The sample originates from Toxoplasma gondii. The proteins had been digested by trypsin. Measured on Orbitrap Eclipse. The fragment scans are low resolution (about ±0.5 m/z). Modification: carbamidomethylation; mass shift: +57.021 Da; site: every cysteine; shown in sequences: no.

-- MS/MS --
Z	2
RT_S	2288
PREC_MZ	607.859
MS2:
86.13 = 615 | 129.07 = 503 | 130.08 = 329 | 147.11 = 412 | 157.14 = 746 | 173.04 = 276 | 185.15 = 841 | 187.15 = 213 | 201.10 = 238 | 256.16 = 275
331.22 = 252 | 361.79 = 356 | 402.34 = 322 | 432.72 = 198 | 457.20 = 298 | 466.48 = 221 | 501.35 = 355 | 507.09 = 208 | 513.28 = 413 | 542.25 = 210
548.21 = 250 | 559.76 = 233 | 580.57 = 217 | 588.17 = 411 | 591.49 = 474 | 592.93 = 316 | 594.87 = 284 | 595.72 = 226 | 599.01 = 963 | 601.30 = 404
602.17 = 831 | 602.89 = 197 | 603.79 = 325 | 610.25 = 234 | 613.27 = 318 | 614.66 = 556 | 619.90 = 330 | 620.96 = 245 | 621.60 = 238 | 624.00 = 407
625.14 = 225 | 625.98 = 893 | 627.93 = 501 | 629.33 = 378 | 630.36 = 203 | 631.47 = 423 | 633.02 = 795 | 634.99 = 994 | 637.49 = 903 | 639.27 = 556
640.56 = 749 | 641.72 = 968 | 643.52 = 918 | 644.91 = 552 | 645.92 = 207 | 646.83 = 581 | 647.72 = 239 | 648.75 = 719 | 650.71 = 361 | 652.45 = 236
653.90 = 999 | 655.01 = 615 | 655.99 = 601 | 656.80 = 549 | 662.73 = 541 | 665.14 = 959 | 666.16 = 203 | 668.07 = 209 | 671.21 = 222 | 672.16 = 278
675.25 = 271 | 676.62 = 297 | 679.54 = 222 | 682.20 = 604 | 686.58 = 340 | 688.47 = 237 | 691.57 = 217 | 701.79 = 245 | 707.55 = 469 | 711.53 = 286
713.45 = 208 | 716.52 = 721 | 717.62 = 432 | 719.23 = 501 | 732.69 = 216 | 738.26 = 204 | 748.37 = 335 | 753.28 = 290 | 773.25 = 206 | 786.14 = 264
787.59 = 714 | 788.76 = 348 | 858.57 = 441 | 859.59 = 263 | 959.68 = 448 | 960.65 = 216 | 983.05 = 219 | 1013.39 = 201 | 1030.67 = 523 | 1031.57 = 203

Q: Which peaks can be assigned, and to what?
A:
y1: 147.11
y3: 331.22
y4: 402.34
y5: 501.35
y6: 629.33
y7: 716.52
y8: 787.59
y9: 858.57
y10: 959.68
y11: 1030.67
b2: 185.15
b3: 256.16
a2: 157.14
p-H2O++: 599.01
y6 iso1: 630.36
y7 iso1: 717.62
y8 iso1: 788.76
y9 iso1: 859.59
y10 iso1: 960.65
y11 iso1: 1031.57

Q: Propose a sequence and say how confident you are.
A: LAATAASQVAAIK, 99%

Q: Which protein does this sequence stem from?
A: SWI2/SNF2 Brahma-like putative (TGME49_320300, A0A125YUI6), residues 506 to 518.

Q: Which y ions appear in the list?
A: y1, y3, y4, y5, y6, y7, y8, y9, y10 and y11.

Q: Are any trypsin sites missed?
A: No, none.

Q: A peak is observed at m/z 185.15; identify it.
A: mz=185.15; ion=b2; description=the first 2 residues (LA), charge 1+